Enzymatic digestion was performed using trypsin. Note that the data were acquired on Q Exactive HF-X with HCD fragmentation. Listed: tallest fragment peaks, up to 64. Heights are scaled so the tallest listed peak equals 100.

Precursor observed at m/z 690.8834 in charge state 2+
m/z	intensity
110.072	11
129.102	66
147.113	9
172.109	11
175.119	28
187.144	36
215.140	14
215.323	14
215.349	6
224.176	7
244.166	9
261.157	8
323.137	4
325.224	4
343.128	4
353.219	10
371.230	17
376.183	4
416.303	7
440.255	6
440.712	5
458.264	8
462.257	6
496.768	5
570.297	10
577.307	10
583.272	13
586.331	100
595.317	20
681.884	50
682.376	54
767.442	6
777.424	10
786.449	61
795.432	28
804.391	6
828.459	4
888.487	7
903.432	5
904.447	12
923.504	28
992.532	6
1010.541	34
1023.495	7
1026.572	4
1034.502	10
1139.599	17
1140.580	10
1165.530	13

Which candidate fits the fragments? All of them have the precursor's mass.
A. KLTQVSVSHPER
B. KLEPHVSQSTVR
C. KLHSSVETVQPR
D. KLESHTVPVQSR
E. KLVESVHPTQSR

Select D (KLESHTVPVQSR).

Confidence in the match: 99%
Annotation: y1 175.119, y5 586.331, y7 786.449, y8 923.504, y8++ 462.257, y9 1010.541, y10 1139.599, y10++ 570.297, b3 371.230, b4 458.264, b5 595.317, b7 795.432, y9-H2O 992.532, y9-H2O++ 496.768, b2-H2O 224.176, b3-H2O 353.219, b4-H2O 440.255, b5-H2O 577.307, b7-H2O 777.424, a7 767.442, p-H2O++ 681.884, p-NH3++ 682.376, imm H 110.072